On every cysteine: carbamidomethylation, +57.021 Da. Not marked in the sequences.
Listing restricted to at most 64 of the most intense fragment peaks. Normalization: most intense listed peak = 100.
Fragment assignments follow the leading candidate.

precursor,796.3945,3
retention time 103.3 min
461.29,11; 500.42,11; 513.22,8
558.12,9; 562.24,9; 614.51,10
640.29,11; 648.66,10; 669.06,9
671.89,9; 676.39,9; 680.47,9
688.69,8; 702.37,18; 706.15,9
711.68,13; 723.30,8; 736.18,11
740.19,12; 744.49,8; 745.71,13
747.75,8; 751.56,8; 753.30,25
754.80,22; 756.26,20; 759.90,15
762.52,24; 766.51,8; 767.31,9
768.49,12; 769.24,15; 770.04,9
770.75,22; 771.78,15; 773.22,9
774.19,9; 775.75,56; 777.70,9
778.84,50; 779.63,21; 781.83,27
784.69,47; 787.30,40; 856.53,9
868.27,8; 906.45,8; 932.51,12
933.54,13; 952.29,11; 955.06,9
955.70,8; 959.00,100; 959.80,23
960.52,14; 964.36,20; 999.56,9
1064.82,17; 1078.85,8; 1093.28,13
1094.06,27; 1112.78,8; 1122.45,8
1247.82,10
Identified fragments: 461.29 (y5), 702.37 (y7 +QI), 932.51 (y9 +TE), 745.71 (y14^2), 614.51 (b10^2), 778.84 (b13^2 +DLT), 671.89 (b11^2 or y13-H2O^2), 999.56 (b17^2 or a8)
Potential peptides:
1. (carb)-ENKNLQQEISDLTEQIAEGGK, probability 65%
2. ENK(carb)NLQQEISDLTEQIAEGGK, probability 10%

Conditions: Sample from Mus musculus. Experimental condition: strain: C57BL/6J; material: soleus muscle; treatment: hindlimb unloading. Digestion enzyme: trypsin. Spectra from LTQ Orbitrap Elite. Low-resolution MS/MS; allow 0.5 m/z on fragment masses.